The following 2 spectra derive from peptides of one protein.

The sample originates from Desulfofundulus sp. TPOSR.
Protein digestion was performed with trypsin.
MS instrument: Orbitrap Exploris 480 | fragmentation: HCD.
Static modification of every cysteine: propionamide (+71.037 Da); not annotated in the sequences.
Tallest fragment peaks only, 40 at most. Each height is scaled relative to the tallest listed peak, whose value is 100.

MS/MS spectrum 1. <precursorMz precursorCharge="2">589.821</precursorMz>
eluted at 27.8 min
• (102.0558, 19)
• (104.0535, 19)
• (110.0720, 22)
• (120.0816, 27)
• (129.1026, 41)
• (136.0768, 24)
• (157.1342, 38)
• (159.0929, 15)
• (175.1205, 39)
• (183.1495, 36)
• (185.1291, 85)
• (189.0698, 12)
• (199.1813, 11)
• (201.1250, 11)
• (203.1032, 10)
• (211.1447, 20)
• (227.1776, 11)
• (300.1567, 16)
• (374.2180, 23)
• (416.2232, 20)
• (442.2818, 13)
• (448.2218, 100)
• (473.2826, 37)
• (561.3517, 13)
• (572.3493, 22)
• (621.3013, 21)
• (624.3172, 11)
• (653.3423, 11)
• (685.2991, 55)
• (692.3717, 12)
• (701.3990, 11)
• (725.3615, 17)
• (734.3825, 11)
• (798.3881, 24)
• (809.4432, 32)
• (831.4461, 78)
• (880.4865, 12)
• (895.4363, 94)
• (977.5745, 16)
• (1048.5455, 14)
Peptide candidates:
* ALVPLAEM[+15.9949]YR 0.98
Assigned peaks: y1 175.1205; y5 685.2991; y6 798.3881; y7 895.4363; y7^2+ 448.2218; b2 185.1291; y5-64 621.3013; y6-64 734.3825; y7-64^2+ 416.2232; a2 157.1342; internal PL-28 183.1495; internal PL 211.1447; immonium E 102.0558; immonium M 104.0535; immonium Y 136.0768

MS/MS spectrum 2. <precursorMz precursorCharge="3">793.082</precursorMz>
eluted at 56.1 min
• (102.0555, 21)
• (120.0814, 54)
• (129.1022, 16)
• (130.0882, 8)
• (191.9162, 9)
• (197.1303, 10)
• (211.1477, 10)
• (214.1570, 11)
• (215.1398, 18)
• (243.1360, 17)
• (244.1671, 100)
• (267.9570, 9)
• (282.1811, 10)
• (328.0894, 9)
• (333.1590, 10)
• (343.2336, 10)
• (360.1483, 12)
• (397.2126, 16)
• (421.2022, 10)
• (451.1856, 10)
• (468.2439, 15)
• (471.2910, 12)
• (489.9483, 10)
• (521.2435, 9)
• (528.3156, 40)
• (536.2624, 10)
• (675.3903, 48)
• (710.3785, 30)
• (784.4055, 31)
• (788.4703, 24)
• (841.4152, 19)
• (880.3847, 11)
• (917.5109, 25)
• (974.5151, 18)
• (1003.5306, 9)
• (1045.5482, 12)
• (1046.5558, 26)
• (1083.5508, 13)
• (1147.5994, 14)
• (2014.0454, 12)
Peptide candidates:
* LEPLADAPFEFTEEIFGGAVPK 0.90
Assigned peaks: y2 244.1671; y3 343.2336; y5 471.2910; y6 528.3156; y7 675.3903; y8 788.4703; y9 917.5109; y10 1046.5558; y11 1147.5994; b2 243.1360; b7 710.3785; b10 1083.5508; y1-18 129.1022; y1-17 130.0882; a2 215.1398; internal VP 197.1303; internal PLA 282.1811; internal FGGA 333.1590; internal PLAD 397.2126; internal PLADA 468.2439; internal PFEF 521.2435; immonium E 102.0555; immonium F 120.0814

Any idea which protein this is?
Elongation factor G (SAMN02745219_00901, A0A1M6DGA6, Desulfofundulus thermosubterraneus).

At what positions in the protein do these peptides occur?
LEPLADAPFEFTEEIFGGAVPK (489-510), ALVPLAEMYR (619-628).

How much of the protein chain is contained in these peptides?
They cover 32 of 673 residues (5%).